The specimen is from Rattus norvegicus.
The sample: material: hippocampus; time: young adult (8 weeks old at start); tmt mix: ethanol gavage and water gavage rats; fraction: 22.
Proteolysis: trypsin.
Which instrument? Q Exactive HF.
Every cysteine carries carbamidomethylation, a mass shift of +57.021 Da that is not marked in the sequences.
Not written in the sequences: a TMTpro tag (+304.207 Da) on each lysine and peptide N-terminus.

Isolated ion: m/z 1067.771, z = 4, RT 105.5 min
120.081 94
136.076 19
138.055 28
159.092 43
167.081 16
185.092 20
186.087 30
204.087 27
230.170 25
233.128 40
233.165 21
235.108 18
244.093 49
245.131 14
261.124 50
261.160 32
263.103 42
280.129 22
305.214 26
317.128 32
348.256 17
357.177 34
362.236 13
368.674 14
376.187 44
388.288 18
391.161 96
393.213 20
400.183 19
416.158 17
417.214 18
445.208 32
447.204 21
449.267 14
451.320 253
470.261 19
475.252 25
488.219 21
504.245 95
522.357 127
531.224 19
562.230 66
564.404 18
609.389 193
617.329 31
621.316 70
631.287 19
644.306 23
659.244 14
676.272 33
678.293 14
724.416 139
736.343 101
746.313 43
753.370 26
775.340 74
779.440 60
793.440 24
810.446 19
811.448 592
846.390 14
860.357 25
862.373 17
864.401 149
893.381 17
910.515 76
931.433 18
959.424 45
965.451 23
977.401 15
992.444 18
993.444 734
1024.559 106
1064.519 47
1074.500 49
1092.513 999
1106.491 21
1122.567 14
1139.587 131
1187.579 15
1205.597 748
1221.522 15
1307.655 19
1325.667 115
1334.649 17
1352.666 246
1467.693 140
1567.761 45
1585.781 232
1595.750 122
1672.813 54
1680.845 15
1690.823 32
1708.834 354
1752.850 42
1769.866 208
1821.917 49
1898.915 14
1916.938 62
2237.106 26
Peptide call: GSGDDQEVLFDQILMGQVDFPSPYWDNVSDSAK, probability 99%
PTMs: only the fixed ones | Share of listed intensity explained: 92%
Labelled peaks: 451.320 -> y(1), 522.357 -> y(2), 609.389 -> y(3), 724.416 -> y(4), 811.448 -> y(5), 910.515 -> y(6), 1024.559 -> y(7), 1139.587 -> y(8), 1325.667 -> y(9), 1585.781 -> y(11), 1672.813 -> y(12), 1769.866 -> y(13), 1916.938 -> y(14), 362.236 -> b(1), 449.267 -> b(2), 621.316 -> b(4), 736.343 -> b(5), 864.401 -> b(6), 993.444 -> b(7), 1092.513 -> b(8), 1205.597 -> b(9), 1352.666 -> b(10), 1467.693 -> b(11), 1595.750 -> b(12), 1708.834 -> b(13), 1821.917 -> b(14), 2237.106 -> b(18), 793.440 -> y(5)-H2O, 1122.567 -> y(8)-NH3, 1307.655 -> y(9)-H2O, 1567.761 -> y(11)-H2O, 1752.850 -> y(13)-NH3, 1898.915 -> y(14)-H2O, 846.390 -> b(6)-H2O, 1074.500 -> b(8)-H2O, 1187.579 -> b(9)-H2O, 1334.649 -> b(10)-H2O, 1690.823 -> b(13)-H2O, 965.451 -> a(7), 1064.519 -> a(8), 1680.845 -> a(13), 167.081 -> int PS-H2O, 185.092 -> int PS, 186.087 -> int GQ, 233.128 -> int PY-CO, 233.165 -> int LF-CO, 235.108 -> int FD-CO, 244.093 -> int DQ, 245.131 -> int LM, 261.124 -> int PY, 261.160 -> int LF, 263.103 -> int FD, 317.128 -> int MGQ, 357.177 -> int QEV, 376.187 -> int LFD, 391.161 -> int FDQ, 400.183 -> int GQVD, 416.158 -> int WDN, 445.208 -> int PSPY, 447.204 -> int PYW, 470.261 -> int QEVL, 475.252 -> int VLFD, 504.245 -> int LFDQ, 562.230 -> int PYWD, 631.287 -> int PSPYW, 676.272 -> int PYWDN, 746.313 -> int PSPYWD, 775.340 -> int PYWDNV, 120.081 -> imm. F, 136.076 -> imm. Y, 159.092 -> imm. W, 305.214 -> whole tag